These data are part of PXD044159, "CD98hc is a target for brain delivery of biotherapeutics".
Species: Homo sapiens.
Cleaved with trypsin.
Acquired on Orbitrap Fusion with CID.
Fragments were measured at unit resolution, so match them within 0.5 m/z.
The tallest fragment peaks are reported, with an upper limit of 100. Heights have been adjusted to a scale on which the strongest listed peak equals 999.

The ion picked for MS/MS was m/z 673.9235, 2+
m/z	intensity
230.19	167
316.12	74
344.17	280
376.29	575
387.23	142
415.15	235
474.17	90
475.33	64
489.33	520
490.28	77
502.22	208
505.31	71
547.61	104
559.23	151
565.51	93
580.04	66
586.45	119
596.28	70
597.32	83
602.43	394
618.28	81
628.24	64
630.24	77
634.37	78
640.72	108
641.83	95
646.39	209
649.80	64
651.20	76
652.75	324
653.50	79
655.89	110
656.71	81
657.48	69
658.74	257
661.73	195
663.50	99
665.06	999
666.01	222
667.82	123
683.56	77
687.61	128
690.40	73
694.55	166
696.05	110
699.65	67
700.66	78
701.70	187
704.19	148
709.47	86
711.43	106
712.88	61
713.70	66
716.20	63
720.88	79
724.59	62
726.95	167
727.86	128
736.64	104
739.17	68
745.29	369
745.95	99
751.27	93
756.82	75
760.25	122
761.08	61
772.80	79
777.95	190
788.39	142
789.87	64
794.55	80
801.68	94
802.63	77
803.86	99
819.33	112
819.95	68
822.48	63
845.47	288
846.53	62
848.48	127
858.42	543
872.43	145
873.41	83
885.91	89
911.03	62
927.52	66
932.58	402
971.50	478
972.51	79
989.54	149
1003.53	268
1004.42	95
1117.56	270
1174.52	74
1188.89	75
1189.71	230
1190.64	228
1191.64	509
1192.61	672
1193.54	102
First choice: [TMT6plex]-NASGSVILK[TMT6plex] (99%)
Share of listed intensity explained: 43%; Bond coverage: 8 of 8; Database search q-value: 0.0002; Protein: MAGUK p55 subfamily member 2 (MPP2, Q14168); Residues: 230-238; Precursor neutral mass: 1345.832 Da
Marked peaks: y1+ = 376.29 | y2+ = 489.33 | y3+ = 602.43 | y5+ = 788.39 | y6+ = 845.47 | y7+ = 932.58 | y8+ = 1003.53 | b1+ = 344.17 | b2+ = 415.15 | b3+ = 502.22 | b4+ = 559.23 | b5+ = 646.39 | b6+ = 745.29 | b7+ = 858.42 | b8+ = 971.50 | y4-H2O+ = 683.56 | b5-H2O+ = 628.24 | a1+ = 316.12 | a2+ = 387.23 | a3+ = 474.17 | a5+ = 618.28 | precursor-H2O++ = 665.06 | y2+ isotope = 490.28 | y6+ isotope = 846.53 | b8+ isotope = 972.51 | y8+ isotope = 1004.42